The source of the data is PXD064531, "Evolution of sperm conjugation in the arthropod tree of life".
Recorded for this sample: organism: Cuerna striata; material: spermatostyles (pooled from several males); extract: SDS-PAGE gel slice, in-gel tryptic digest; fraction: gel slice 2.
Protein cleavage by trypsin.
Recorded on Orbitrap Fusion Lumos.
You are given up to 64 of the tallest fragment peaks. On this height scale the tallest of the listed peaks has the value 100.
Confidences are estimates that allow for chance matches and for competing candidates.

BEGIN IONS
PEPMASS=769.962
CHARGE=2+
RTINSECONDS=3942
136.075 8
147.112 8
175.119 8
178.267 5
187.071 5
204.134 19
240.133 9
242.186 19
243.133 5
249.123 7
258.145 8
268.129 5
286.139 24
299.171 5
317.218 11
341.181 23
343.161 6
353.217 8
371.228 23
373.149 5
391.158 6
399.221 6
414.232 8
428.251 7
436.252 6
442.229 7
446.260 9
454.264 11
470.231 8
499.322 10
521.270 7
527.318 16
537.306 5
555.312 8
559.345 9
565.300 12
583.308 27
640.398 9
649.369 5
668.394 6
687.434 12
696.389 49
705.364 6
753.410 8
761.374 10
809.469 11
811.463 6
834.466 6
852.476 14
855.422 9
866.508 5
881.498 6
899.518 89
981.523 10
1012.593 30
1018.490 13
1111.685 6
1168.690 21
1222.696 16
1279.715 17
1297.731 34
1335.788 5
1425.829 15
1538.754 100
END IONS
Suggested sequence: LKEGVLPDKLEIGK - 0.99
Modified residues: none
Monoisotopic mass: 1537.9079 Da
Explained intensity: 68%
Backbone bonds with an ion: 12 of 13
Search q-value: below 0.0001
Protein: Uncharacterized protein (g.18179, A0A1B6FYU9)
Stretches of unproven order: P7-D8
Assignments:
  147.112 y1
  204.134 y2
  317.218 y3
  446.260 y4
  559.345 y5
  687.434 y6
  899.518 y8
  1012.593 y9
  1168.690 y11
  1297.731 y12
  649.369 y12 2+
  1425.829 y13
  242.186 b2
  371.228 b3
  428.251 b4
  527.318 b5
  640.398 b6
  852.476 b8
  1222.696 b11
  1335.788 b12
  668.394 b12 2+
  881.498 y8-H2O
  1279.715 y12-H2O
  353.217 b3-H2O
  834.466 b8-H2O
  499.322 a5
  187.071 internal-EG
  240.133 internal-KE-H2O
  243.133 internal-LE
  258.145 internal-KE
  268.129 internal-EGV-H2O
  286.139 internal-EGV
  341.181 internal-PDK
  399.221 internal-EGVL
  414.232 internal-KEGV
  454.264 internal-LPDK
  583.308 internal-PDKLE
  696.389 internal-PDKLEI